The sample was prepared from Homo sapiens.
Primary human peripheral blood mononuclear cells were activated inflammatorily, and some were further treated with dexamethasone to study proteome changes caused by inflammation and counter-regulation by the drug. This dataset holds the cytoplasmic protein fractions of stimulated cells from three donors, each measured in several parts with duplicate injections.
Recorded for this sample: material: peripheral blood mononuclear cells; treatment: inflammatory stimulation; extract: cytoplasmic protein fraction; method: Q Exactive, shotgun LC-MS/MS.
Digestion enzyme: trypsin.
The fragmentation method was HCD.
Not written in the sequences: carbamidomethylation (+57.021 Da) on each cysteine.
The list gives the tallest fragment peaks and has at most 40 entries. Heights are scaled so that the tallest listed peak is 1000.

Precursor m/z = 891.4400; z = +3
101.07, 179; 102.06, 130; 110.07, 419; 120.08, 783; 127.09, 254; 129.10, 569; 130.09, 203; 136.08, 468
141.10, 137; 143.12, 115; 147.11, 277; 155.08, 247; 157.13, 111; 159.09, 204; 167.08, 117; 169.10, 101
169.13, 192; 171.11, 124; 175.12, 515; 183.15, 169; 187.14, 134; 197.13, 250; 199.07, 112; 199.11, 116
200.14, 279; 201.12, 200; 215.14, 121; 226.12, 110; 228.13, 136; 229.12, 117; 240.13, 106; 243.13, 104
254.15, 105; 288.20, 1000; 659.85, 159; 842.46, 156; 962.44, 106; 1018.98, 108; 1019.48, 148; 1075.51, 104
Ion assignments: y1 +R = 175.12; y2 +L = 288.20; y11++ = 659.85; y16++ = 962.44; y17++ +L = 1018.98; b2 +GP = 155.08; a2 = 127.09; internal GPV = 254.15; Imm-Q = 101.07; Imm-E = 102.06; Imm-F = 120.08; y17++ 13C = 1019.48
Ranking:
1. GPGPVDLLLCCGDFQAVRNEADLR	90%
Formula: C113H182N34O37S2; Precursor error: +5.1 ppm; Source protein: Lariat debranching enzyme (DBR1, Q9UK59); Measured neutral mass: 2671.298 Da; Order taken from the database: G1-P2, G3-L7, L9-D13, F14-D22